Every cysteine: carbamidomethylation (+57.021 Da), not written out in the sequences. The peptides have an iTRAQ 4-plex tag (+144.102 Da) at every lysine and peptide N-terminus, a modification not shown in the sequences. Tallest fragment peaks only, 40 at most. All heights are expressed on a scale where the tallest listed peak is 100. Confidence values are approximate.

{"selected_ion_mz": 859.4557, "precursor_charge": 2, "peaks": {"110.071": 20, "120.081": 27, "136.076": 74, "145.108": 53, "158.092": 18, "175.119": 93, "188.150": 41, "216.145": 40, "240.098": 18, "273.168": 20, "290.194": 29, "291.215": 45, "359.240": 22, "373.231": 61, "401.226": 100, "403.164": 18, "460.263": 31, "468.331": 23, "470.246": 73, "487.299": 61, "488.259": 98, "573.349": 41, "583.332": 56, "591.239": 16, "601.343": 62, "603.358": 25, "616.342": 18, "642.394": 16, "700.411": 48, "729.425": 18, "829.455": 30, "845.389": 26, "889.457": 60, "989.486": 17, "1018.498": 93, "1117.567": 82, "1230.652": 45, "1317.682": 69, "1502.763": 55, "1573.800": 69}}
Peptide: AGQSLVECLEQALR
ID confidence: 99%
PTMs: only the fixed ones; Elemental formula: C69[13C]3H124N21[15N]O24S; Monoisotopic mass: 1716.8951 Da; Precursor mass error: +1.0 ppm; Share of listed intensity explained: 79%; Backbone bonds with an ion: 12 of 13; From protein: Ectonucleoside triphosphate diphosphohydrolase 2 (Entpd2, O55026); Residues: 92-105; Taxon: Mus musculus
Peak identities: 145.108 -> tag ion, 158.092 -> y1-NH3, 175.119 -> y1, 188.150 -> a1, 216.145 -> b1, 273.168 -> b2, 359.240 -> y3, 373.231 -> a3, 401.226 -> b3, 403.164 -> int ECL, 460.263 -> a4, 470.246 -> b4-H2O, 487.299 -> y4, 488.259 -> b4, 573.349 -> a5, 583.332 -> b5-H2O, 601.343 -> b5, 616.342 -> y5, 700.411 -> b6, 729.425 -> y6, 829.455 -> b7, 889.457 -> y7, 989.486 -> b8, 1018.498 -> y8, 1117.567 -> y9, 1230.652 -> y10, 1317.682 -> y11, 1502.763 -> y13

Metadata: Biological source: Mus musculus. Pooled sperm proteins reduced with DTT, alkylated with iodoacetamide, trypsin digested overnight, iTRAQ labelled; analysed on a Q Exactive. Sample conditions: material: sperm; itraq mix: Cmtm4 knockout and wild type. Proteins were subjected to digestion with trypsin. Acquisition instrument: Q Exactive.